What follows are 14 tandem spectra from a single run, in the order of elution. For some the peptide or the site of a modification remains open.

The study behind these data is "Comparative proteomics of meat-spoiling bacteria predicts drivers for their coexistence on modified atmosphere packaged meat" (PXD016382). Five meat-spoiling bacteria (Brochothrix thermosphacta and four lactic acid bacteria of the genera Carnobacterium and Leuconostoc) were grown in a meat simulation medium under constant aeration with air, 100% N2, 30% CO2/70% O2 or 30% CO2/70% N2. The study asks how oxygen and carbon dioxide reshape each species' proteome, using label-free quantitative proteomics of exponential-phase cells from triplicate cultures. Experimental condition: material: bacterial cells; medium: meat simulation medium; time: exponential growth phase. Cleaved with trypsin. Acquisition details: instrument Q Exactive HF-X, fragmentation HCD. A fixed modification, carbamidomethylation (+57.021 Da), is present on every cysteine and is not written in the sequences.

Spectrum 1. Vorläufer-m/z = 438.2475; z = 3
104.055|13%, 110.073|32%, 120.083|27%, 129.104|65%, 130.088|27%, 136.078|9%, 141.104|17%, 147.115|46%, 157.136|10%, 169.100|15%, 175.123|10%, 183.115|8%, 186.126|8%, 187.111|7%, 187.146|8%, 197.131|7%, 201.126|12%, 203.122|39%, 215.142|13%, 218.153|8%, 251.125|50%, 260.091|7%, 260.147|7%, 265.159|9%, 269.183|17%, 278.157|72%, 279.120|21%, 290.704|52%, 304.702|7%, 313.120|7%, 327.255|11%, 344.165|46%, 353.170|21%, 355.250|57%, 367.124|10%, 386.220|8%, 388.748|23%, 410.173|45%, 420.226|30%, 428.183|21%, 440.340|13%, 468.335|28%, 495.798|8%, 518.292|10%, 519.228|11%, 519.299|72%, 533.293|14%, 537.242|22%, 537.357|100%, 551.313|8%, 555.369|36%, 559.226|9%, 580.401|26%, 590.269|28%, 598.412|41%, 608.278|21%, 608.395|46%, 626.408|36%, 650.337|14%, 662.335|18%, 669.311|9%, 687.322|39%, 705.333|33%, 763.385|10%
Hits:
1. RVVIS(-h2o)APASGDMK - 30%
2. RVVISAPASGD(-h2o)MK - 15%
3. RVVISAPAS(-h2o)GDMK - 10%
Peak assignments for the leading candidate:
104.055: immonium M
120.083: b2-17(2+)
129.104: y1-18
130.088: y1-17
141.104: int AP-28
147.115: y1
169.100: int AP
183.115: int IS(-h2o)
260.091: int SGD
260.147: y2-18
269.183: b5(2+)
278.157: y2
304.702: b6(2+)
327.255: a3
344.165: y7-18(2+)
353.170: y7(2+)
355.250: b3
388.748: b8(2+)
428.183: int PASGD
440.340: a4
468.335: b4
518.292: b11(2+)
519.228: y5-18
537.242: y5
537.357: b5
559.226: int PASGDM
580.401: a6
590.269: y6-18
608.278: y6
608.395: b6
687.322: y7-18
705.333: y7

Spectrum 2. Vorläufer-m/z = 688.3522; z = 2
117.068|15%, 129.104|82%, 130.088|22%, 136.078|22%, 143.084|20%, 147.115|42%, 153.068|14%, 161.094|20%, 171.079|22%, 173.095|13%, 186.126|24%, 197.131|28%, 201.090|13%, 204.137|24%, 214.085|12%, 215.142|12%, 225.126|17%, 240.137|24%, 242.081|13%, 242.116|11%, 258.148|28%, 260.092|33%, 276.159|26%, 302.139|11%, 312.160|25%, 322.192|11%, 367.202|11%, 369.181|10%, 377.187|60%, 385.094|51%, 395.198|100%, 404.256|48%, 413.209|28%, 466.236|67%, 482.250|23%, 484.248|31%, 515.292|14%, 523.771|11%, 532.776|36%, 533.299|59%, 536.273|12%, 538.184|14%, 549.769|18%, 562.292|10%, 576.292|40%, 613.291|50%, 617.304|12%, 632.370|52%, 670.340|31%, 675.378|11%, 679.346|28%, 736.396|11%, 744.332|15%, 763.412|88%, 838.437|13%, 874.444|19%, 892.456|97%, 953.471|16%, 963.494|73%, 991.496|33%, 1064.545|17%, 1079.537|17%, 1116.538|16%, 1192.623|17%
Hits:
1. (pyro)-ELSTAEMVEKEK - 75%
Peak assignments:
129.104: y1-18
130.088: y1-17
147.115: y1
173.095: int TA
197.131: a2
201.090: int AE
225.126: b2
258.148: y2-18
276.159: y2
302.139: int TAE
312.160: b3
395.198: b4-18
404.256: y3
413.209: b4
466.236: b5-18
482.250: y8(2+)
484.248: b5
515.292: y4-18
523.771: y9-18(2+)
532.776: y9(2+)
533.299: y4
576.292: y10(2+)
613.291: b6
632.370: y5
679.346: p-18(2+)
744.332: b7
763.412: y6
874.444: y7-18
892.456: y7
963.494: y8
1064.545: y9

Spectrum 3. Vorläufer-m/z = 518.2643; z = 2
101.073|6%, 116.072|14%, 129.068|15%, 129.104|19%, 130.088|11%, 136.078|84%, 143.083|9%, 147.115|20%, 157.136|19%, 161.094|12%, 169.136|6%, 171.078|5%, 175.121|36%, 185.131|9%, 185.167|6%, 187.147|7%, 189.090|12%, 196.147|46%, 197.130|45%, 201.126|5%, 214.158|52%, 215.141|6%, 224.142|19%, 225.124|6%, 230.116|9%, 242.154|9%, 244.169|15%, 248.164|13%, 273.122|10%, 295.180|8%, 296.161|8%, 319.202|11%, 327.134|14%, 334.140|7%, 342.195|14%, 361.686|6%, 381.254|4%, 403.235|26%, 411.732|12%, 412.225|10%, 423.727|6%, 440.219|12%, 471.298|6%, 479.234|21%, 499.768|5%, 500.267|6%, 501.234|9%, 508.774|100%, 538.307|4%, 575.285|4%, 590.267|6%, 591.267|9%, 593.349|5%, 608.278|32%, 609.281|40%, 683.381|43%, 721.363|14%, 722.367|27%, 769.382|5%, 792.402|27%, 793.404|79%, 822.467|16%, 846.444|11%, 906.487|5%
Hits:
1. STYPDNLPK isolated at M+1 - 90%
Modified residues: none
Explained intensity: 26%
Residues whose order the peaks leave open: S1-T2, P4-D5, N6-L7
Peak assignments:
129.104: y1-18
130.088: y1-17
136.078: immonium Y
147.115: y1
161.094: a2
171.078: b2-18
189.090: b2
244.169: y2
327.134: int PDN
334.140: b3-18
342.195: y6(2+)
423.727: y7(2+)
440.219: int PDNL
471.298: y4
683.381: y6
846.444: y7

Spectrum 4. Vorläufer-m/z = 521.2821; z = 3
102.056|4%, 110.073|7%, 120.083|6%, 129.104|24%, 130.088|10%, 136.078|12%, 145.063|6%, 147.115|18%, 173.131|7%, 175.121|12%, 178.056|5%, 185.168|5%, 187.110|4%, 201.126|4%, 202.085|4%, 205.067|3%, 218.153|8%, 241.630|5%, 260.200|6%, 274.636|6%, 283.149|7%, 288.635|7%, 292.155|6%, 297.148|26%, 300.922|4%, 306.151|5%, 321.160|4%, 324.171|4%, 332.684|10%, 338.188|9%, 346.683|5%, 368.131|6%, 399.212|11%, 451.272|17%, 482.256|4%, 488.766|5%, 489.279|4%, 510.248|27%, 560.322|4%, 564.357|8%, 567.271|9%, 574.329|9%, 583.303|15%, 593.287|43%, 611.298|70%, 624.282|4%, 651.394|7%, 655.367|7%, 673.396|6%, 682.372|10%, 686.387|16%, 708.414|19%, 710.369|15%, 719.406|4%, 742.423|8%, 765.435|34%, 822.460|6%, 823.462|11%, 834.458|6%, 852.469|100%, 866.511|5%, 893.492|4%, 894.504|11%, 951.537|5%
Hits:
1. RAD(-h2o)GQTVSGGSILYR - 80%
Peak assignments:
136.078: immonium Y
145.063: int SG
173.131: int TV-28
175.121: y1
187.110: int VS
201.126: int TV
202.085: int SGG
297.148: b6-18(2+)
306.151: b6(2+)
321.160: y2-17
338.188: y2
346.683: b7-18(2+)
451.272: y3
482.256: a5
510.248: b5
564.357: y4
583.303: a6
593.287: b6-18
611.298: b6
651.394: y5
682.372: a7
708.414: y6
710.369: b7
765.435: y7
834.458: y8-18
852.469: y8
951.537: y9

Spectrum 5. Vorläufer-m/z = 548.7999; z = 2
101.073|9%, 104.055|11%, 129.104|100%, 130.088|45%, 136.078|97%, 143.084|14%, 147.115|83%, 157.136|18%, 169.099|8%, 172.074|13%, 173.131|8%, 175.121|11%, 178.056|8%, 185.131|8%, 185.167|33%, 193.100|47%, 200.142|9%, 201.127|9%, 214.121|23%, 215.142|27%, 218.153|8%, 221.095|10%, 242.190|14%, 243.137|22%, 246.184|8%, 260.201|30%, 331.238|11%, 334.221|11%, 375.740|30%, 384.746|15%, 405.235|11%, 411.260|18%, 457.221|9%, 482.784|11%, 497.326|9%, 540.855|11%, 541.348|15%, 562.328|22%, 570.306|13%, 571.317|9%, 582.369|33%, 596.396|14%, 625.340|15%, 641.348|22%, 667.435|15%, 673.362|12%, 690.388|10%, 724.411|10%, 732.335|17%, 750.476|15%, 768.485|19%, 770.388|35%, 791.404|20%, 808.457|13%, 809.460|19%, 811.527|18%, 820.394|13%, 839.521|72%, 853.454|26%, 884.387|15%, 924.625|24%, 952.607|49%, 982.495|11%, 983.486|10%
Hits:
1. AAAIEAIQN(-nh3)GR - 25%
2. AAAIEAIQ(-nh3)NGR - 10%
Peak assignments for the leading candidate:
101.073: immonium Q
143.084: b2
175.121: y1
214.121: b3
457.221: y4
570.306: y5
641.348: y6
770.388: y7

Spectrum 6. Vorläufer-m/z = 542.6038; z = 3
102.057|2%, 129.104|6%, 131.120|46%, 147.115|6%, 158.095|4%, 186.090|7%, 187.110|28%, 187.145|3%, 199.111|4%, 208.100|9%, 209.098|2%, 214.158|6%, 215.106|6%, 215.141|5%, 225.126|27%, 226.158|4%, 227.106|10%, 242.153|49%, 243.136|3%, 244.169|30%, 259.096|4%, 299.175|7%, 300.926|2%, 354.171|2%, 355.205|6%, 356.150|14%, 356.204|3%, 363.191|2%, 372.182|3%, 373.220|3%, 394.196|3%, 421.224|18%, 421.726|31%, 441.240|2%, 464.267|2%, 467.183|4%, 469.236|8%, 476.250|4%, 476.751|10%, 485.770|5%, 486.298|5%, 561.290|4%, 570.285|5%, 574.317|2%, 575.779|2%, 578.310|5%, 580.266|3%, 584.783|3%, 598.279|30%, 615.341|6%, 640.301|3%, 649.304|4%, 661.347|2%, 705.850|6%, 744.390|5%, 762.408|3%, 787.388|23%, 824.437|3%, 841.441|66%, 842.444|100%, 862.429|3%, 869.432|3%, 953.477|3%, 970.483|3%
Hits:
1. DVLEENYGKDVTDK isolated at M+1 - 85%
Modified residues: none
Explained intensity: 11%
Residues whose order the peaks leave open: D1-V2, E5-Y7, G8-V11, T12-D13
Peak assignments:
102.057: immonium E
129.104: y1-18
147.115: y1
187.110: a2
215.106: b2
363.191: y3
575.779: y10-18(2+)
584.783: y10(2+)
640.301: y11-18(2+)
649.304: y11(2+)
705.850: y12(2+)
744.390: y7-18
762.408: y7

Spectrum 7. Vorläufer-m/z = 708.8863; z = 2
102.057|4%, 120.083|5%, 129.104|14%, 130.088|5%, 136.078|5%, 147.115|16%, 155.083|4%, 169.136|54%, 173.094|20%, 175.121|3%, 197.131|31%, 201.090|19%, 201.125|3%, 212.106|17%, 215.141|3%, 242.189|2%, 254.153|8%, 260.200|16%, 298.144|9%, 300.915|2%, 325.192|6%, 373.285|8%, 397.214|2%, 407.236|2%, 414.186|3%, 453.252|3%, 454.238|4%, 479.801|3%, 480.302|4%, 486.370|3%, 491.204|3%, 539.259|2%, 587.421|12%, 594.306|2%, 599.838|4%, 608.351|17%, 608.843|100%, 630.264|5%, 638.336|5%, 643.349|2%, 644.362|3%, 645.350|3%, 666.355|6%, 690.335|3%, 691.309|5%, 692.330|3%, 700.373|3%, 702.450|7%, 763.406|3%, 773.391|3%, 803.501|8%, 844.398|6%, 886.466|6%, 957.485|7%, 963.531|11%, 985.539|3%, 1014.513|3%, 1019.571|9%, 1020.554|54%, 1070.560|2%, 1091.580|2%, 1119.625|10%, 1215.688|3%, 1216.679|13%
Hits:
1. AEPVGCTN(deam)TIILK - 99%
Modified residues: deamidation on N8
Explained intensity: 74%
Residues whose order the peaks leave open: A1-E2
Peak assignments:
102.057: immonium E
129.104: y1-18
130.088: y1-17
147.115: y1
169.136: int PV-28
173.094: a2
197.131: int PV
201.090: b2
215.141: int TI
242.189: y2-18
254.153: int PVG
260.200: y2
298.144: b3
373.285: y3
397.214: b4
414.186: int PVGC
454.238: b5
486.370: y4
587.421: y5
599.838: y11-18(2+)
608.843: y11(2+)
630.264: int PVGCTN(deam)
700.373: p-17(2+)
702.450: y6
803.501: y7
963.531: y8
1020.554: y9
1119.625: y10
1216.679: y11

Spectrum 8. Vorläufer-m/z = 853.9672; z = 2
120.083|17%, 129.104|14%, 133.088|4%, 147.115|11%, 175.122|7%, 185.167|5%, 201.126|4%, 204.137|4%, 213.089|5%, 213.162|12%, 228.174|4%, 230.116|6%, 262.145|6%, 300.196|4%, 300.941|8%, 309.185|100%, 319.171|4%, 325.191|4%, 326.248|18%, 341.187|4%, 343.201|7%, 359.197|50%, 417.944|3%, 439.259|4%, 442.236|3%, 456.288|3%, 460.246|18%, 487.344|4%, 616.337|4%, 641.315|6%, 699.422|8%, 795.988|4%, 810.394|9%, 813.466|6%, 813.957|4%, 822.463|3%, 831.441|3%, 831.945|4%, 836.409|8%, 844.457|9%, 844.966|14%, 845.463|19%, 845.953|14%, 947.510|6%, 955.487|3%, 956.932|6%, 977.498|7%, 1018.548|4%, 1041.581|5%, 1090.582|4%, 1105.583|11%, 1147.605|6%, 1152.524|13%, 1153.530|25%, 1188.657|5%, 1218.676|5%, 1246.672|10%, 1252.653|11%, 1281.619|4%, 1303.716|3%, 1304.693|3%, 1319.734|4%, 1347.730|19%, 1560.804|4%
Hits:
1. RILYGMNELGVTPDK isolated at M+1 - 99%
Modified residues: none
Explained intensity: 35%
Residues whose order the peaks leave open: R1-E8
Peak assignments:
129.104: y1-18
147.115: y1
262.145: y2
341.187: y3-18
359.197: y3
442.236: y4-18
460.246: y4
616.337: y6
844.457: p-18(2+)
844.966: p-18(2+) M+1
845.463: p-18(2+) M+2
955.487: y9-17
977.498: b8
1090.582: b9
1147.605: b10
1218.676: a11
1246.672: b11
1319.734: a12
1347.730: b12

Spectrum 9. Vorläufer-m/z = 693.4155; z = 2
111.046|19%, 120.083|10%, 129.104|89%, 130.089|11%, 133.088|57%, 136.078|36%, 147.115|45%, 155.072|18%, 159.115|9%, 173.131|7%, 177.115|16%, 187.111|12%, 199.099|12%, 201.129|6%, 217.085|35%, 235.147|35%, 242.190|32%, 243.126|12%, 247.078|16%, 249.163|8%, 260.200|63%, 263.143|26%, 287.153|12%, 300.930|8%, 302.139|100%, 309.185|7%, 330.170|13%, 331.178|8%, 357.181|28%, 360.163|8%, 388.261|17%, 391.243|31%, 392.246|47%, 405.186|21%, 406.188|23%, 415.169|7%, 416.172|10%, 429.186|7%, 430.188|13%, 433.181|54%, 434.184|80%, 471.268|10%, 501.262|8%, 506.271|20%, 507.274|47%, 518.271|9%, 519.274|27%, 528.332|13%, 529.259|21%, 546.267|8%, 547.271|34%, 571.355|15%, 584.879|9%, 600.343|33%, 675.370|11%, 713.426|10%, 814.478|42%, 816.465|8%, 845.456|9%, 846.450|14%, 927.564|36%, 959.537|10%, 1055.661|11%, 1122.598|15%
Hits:
1. SEIKITLPDGAIK isolated at M+1 - 99%
Modified residues: none
Explained intensity: 34%
Residues whose order the peaks leave open: S1-E2, P8-D9, G10-A11
Peak assignments:
129.104: y1-18
130.089: y1-17
147.115: y1
217.085: b2
242.190: y2-18
260.200: y2
330.170: b3
357.181: int DGAI
388.261: y4
528.332: y10(2+)
571.355: b5
584.879: y11(2+)
600.343: y6
713.426: y7
814.478: y8
927.564: y9
1055.661: y10

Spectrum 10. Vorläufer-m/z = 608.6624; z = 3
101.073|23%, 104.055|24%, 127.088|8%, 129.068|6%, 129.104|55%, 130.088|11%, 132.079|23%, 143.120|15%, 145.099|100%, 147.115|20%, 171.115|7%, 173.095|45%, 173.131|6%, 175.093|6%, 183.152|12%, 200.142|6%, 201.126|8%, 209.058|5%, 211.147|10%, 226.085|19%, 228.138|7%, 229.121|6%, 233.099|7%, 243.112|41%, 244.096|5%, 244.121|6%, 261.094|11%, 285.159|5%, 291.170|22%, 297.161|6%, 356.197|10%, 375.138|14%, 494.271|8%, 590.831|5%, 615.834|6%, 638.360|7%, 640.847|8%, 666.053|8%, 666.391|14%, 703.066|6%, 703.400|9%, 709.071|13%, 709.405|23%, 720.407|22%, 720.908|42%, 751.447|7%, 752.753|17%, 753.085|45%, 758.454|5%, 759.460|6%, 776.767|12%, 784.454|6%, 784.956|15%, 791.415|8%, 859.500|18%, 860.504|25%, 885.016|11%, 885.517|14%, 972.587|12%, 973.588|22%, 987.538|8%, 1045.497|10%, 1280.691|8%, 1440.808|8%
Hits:
1. GAIDSVTDAEIIEAYKK isolated at M+1 - 90%
Modified residues: none
Explained intensity: 16%
Residues whose order the peaks leave open: G1-A2, D4-V6, T7-I11, E13-K16
Peak assignments:
101.073: a2
129.068: b2
129.104: y1-18
130.088: y1-17
147.115: y1
638.360: y5
640.847: y11(2+)
751.447: y6
791.415: y14(2+)
1280.691: y11

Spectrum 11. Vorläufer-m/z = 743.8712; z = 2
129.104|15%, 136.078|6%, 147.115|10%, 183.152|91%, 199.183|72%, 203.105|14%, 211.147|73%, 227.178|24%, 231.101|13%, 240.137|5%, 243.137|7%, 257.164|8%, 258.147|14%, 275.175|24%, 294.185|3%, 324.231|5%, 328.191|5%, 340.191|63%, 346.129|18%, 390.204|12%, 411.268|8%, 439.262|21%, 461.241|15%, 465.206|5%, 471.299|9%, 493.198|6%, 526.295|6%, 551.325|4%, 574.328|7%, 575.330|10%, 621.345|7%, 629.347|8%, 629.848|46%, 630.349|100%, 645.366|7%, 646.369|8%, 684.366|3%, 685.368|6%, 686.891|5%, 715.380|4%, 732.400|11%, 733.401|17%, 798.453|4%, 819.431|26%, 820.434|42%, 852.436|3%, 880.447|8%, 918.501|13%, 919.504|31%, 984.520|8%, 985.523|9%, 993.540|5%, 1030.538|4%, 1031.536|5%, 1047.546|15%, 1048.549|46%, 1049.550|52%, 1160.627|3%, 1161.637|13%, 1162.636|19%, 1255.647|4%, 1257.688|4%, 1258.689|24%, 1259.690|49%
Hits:
1. TEDFIDDVKEKF isolated at M+1 - 70%
Peak assignments:
203.105: a2
231.101: b2
294.185: y2
346.129: b3
465.206: a4
493.198: b4
551.325: y4
880.447: y7
993.540: y8
1255.647: y10

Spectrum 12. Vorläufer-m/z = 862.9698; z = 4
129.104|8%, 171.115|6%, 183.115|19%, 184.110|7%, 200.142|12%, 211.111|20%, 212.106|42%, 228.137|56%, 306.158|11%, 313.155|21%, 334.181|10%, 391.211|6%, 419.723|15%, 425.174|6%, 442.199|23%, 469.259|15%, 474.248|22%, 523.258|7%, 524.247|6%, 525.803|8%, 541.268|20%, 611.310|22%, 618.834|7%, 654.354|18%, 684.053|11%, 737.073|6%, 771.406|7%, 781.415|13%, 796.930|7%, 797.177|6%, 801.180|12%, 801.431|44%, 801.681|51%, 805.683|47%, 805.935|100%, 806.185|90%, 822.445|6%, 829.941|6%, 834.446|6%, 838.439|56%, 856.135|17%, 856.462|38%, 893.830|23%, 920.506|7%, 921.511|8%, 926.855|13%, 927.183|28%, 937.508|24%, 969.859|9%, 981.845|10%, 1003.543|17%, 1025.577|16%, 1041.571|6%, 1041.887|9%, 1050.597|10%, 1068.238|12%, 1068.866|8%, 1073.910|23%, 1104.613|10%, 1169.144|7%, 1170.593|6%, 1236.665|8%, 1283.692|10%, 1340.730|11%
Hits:
1. INPN(deam)TEVLTQEGTPIKGLYAAGELVGGLHGQNR isolated at M+1 - 55%
2. INPNTEVLTQEGTPIKGLYAAGELVGGLHGQNR isolated at M+2 - 35%
Peak assignments for the leading candidate:
171.115: int GL
184.110: int NP-28
200.142: a2
211.111: b2-17
212.106: int NP
228.137: b2
306.158: y5(2+)
334.181: int GLY
391.211: y7(2+)
419.723: y8(2+)
469.259: y9(2+)
474.248: y4
523.258: b5-18
524.247: b5-17
525.803: y10(2+)
541.268: b5
611.310: y5
618.834: y12(2+)
654.354: y13(2+)
684.053: y20(3+)
771.406: y15(2+)
781.415: y7
805.935: y31(4+)
806.185: y31(4+) M+1
822.445: y24(3+)
834.446: y32(4+)
838.439: y8
856.135: y25(3+)
856.462: y17(2+)
893.830: y26(3+)
920.506: y18(2+)
926.855: y27(3+)
927.183: y27(3+) M+1
937.508: y9
969.859: y28(3+)
1003.543: y29(3+)
1025.577: y20(2+)
1041.887: y30(3+)
1050.597: y10
1104.613: y22(2+)
1169.144: y23(2+)
1236.665: y12
1283.692: y25(2+)

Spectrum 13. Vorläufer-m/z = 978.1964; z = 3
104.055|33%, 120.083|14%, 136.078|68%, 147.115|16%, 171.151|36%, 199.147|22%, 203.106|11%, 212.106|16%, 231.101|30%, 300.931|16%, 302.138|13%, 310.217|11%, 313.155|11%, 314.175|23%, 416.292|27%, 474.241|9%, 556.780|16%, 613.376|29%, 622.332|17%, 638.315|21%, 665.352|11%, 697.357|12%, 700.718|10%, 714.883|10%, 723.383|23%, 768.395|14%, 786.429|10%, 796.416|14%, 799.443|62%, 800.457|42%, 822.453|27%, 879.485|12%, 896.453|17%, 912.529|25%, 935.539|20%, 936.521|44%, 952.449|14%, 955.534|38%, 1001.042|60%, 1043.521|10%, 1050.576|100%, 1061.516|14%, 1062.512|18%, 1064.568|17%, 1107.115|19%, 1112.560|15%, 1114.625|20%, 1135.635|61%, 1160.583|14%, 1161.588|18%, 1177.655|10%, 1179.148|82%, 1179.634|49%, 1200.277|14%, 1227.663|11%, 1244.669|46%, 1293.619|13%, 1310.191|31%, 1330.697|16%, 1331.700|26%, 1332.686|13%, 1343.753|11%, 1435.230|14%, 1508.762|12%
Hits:
1. LSEQDRLLPGGYVYLSDLLGEPDILR isolated at M+1 - 90%
Modified residues: none
Explained intensity: 17%
Residues whose order the peaks leave open: L1-L8, P9-Y12, S16-L18, G20-E21, P22-R26
Peak assignments:
136.078: immonium Y
613.376: y5
665.352: b12(2+)
714.883: b13(2+)
796.416: b14(2+)
799.443: y7
912.529: y8
955.534: b8
1227.663: y11

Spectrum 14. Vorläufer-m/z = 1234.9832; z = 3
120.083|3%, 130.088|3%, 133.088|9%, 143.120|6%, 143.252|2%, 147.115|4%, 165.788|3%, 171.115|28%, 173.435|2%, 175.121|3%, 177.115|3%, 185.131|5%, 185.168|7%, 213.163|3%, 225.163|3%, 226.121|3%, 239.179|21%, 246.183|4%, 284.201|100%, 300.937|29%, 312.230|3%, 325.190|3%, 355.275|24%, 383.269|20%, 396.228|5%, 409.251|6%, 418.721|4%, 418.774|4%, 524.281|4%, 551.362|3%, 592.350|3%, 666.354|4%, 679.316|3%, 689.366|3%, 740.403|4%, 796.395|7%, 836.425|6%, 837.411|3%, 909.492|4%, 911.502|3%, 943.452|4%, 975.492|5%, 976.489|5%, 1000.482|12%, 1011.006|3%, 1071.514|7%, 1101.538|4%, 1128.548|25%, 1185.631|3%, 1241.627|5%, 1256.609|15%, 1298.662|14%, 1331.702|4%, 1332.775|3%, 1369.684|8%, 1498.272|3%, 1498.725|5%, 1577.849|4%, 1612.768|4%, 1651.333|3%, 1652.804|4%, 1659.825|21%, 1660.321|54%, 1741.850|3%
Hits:
1. VAIVPAGVATLVEAGHEVFVENEAGIGAGFSNADYVK isolated at M+2 - 75%
2. VAIVPAGVATLVEAGHEVFVEN(deam)EAGIGAGFSNADYVK isolated at M+1 - 20%
Peak assignments for the leading candidate:
120.083: immonium F
130.088: y1-17
143.120: a2
147.115: y1
171.115: b2
185.131: int AI
185.168: int IV-28
213.163: int IV
226.121: int PAG
246.183: y2
284.201: b3
325.190: int VPAG
355.275: a4
383.269: b4
396.228: int PAGVA
409.251: y3
524.281: y4
551.362: b6
796.395: y7
943.452: y8
1000.482: y9
1071.514: y10
1128.548: y11
1241.627: y12
1298.662: y13
1369.684: y14
1498.725: y15
1612.768: y16
1651.333: y33-17(2+)
1659.825: y33(2+)
1660.321: y33(2+) M+1
1741.850: y17